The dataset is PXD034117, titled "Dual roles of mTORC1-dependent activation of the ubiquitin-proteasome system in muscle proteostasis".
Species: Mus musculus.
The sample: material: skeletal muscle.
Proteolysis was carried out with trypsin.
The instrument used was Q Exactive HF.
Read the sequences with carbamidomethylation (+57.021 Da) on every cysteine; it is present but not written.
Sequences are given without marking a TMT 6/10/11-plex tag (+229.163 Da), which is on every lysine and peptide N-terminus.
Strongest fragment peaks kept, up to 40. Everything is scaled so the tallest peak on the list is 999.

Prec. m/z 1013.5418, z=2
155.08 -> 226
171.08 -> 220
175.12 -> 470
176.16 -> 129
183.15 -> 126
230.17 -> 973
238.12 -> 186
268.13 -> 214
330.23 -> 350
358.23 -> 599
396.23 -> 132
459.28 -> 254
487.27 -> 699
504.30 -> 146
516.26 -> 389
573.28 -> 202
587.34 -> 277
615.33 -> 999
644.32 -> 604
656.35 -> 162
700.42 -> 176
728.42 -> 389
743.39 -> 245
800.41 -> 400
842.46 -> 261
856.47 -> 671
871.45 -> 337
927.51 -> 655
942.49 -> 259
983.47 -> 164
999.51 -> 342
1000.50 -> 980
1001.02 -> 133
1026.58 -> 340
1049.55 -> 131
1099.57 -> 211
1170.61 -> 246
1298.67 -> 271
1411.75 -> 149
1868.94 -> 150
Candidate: QEQIQAVPIANCQAAR
Certainty: near certain
Explained intensity: 65%; Bonds covered: 8 of 15; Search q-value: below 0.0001; From protein: Plectin (Plec, Q9QXS1); Protein positions: 1375-1390; Species: Mus musculus; Neutral mass: 2025.069 Da
What each peak is:
* 615.33 = b3
* 1000.50 = y9
* 230.17 = intact tag
* 487.27 = b2
* 856.47 = b5
* 927.51 = b6
* 358.23 = b1
* 175.12 = y1
* 728.42 = b4
* 330.23 = a1
* 1026.58 = b7
* 587.34 = a3
* 1298.67 = y12
* 459.28 = a2
* 1170.61 = y11
* 1099.57 = y10
* 700.42 = a4
* 983.47 = y9-17
* 1411.75 = y13
* 396.23 = int QAVP